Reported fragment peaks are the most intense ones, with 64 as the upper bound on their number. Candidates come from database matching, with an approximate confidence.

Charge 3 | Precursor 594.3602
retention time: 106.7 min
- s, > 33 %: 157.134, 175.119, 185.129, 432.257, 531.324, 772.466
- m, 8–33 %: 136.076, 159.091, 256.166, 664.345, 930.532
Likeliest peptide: AIALNLGVVSAGALVSGLR - strong
PTMs: none
Share of listed intensity explained: 86%
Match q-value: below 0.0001
Observed mass: 1780.059 Da
Peak annotations: a2 (157.134); y4 (432.257); y5 (531.324); b2 (185.129); y1 (175.119); y8 (772.466); y10 (930.532); b3 (256.166)

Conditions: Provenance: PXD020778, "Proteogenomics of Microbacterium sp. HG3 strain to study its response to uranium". Species: Microbacterium sp. Sample details: strain: HG3. Proteolysis was carried out with trypsin. Acquired on Q Exactive HF.